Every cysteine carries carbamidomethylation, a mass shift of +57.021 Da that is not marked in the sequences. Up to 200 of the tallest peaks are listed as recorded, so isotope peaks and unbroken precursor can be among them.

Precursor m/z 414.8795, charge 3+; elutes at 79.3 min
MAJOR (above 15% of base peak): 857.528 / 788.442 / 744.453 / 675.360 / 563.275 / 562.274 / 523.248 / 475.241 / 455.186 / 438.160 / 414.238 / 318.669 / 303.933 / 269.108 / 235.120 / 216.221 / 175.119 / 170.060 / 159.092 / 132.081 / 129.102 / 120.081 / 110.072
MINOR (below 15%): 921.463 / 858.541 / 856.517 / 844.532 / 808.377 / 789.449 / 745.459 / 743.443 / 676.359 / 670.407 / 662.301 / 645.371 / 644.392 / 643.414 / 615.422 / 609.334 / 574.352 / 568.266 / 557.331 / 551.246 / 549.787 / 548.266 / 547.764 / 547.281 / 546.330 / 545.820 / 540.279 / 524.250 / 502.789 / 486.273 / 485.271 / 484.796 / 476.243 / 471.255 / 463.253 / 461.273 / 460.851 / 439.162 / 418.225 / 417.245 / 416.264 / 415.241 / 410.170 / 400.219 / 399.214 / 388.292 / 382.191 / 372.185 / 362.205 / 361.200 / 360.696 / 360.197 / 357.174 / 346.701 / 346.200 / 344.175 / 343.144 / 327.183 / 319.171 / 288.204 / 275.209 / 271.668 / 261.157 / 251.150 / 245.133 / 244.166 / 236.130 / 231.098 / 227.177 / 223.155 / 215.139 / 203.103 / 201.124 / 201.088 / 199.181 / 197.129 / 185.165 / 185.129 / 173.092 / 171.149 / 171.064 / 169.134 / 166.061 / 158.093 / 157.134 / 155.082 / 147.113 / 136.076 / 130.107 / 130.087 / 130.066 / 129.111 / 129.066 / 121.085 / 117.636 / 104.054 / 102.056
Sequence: WMHLISGGWR
Confidence in the match: confident
Modified residues: none
Chemical formula: C58H83N17O12S
Calculated monoisotopic mass: 1241.6128 Da
Precursor mass error: +3.1 ppm
Share of listed intensity explained: 29%
From protein: Active breakpoint cluster region-related protein (Abr, A0A571BG95)
Protein positions: 269-278
Ion assignments: Imm-M = 104.054 | Imm-H = 110.072 | y1-NH3 = 158.093 | Imm-W = 159.092 | y1 = 175.119 | y2-NH3 = 344.175 | y2 = 361.200 | internal MHL = 382.191 | y3 = 418.225 | b3 = 455.186 | y8++ = 463.253 | y4 = 475.241 | y4 isotope = 476.243 | a4 = 540.279 | y5 = 562.274 | y5 isotope = 563.275 | b4 = 568.266 | y6 = 675.360 | y6 isotope = 676.359 | y7 = 788.442 | y7 isotope = 789.449

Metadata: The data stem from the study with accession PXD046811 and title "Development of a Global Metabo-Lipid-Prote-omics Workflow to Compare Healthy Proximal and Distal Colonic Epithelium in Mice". organism=Mus musculus. Peptides were generated by digestion with trypsin. MS/MS on Q Exactive HF-X, fragmentation by HCD.